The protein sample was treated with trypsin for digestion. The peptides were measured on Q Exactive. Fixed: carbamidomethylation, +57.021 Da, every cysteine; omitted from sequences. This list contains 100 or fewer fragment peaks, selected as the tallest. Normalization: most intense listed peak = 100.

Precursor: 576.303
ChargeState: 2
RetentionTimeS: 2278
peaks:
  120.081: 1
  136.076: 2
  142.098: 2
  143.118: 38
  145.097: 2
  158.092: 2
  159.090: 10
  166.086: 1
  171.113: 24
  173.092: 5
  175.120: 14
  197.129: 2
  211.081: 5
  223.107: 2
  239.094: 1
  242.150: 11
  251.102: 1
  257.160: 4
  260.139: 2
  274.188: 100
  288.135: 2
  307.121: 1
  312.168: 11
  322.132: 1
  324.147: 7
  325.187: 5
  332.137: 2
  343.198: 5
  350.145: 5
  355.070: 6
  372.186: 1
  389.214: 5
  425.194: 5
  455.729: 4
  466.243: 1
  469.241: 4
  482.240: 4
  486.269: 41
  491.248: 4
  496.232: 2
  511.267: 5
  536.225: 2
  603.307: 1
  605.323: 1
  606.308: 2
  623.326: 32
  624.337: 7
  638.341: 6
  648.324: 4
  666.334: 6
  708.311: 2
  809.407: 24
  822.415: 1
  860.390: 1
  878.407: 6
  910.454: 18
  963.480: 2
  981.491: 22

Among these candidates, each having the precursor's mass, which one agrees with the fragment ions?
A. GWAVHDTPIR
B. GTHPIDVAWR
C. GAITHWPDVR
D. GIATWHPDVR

Option D. Matched b and y ions per candidate: 1 for A, 1 for B, 11 for C and 15 for D.

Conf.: confident, 99%
Peak identities: a2 (143.118), int(AT-CO) (145.097), y1-NH3 (158.092), Imm-W (159.090), b2 (171.113), int(AT) (173.092), y1 (175.120), b3 (242.150), y2-NH3 (257.160), int(TW-CO) (260.139), y2 (274.188), int(TW) (288.135), y5^2+ (312.168), int(WH) (324.147), b4-H2O (325.187), b4 (343.198), int(HPD) (350.145), y3-NH3 (372.186), y3 (389.214), int(TWH) (425.194), y7^2+ (455.729), y4-NH3 (469.241), y8-H2O^2+ (482.240), y4 (486.269), y8^2+ (491.248), int(ATWH) (496.232), b5-H2O (511.267), int(WHPD) (536.225), y5 (623.326), a6 (638.341), b6-H2O (648.324), b6 (666.334), y6 (809.407), y7 (910.454), y8-H2O (963.480), y8 (981.491)